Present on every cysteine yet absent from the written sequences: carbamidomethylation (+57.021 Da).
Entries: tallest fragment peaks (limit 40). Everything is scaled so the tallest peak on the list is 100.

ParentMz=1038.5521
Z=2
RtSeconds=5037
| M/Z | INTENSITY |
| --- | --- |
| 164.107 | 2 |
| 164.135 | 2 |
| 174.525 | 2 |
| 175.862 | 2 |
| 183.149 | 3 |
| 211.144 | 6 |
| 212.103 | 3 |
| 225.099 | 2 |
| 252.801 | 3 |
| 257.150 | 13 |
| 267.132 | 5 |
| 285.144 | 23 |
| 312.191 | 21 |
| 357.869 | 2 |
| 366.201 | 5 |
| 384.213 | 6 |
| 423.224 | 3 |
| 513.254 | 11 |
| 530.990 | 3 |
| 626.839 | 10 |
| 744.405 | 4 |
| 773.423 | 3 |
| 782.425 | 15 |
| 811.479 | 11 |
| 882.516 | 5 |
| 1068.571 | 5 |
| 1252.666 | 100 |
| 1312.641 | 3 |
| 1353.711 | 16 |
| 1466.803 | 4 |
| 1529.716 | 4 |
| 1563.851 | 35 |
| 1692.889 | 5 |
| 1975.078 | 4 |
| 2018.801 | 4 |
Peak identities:
| m/z | ion |
|---|---|
| 183.149 | internal-PL-CO |
| 211.144 | internal-PL |
| 212.103 | internal-PN |
| 257.150 | a2 |
| 267.132 | b2-H2O |
| 285.144 | b2 |
| 312.191 | internal-PLT |
| 366.201 | b3-H2O |
| 384.213 | b3 |
| 513.254 | b4 |
| 626.839 | y12²⁺ |
| 773.423 | y15-H2O²⁺ |
| 782.425 | y15²⁺ |
| 811.479 | y7 |
| 882.516 | y8 |
| 1068.571 | y10 |
| 1252.666 | y12 |
| 1353.711 | y13 |
| 1466.803 | y14 |
| 1563.851 | y15 |
| 1692.889 | y16 |
Call: [Acetyl]-ELVEPLTPSGEAPNQALLR
Confidence: very strong, 99%
Runners-up: -
Modifications: acetylation on the N-terminus | Theoretical neutral mass: 2075.0899 Da | Precursor error: -0.1 ppm | Explained intensity: 88% | Protein match: Epidermal growth factor receptor (EGFR, P00533) | Position in protein: 687-705 | Residues the ladder does not order: E1-L2, P8-S9, G10-E11, P13-R19

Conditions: The sample comes from Homo sapiens. Sample details: material: cells; genotype: EGFR T1041A; treatment: EGF; extract: EGFR immunoprecipitate; method: AP-MS, Q Exactive. Proteolysis was carried out with trypsin. The experiment used HCD for fragmentation.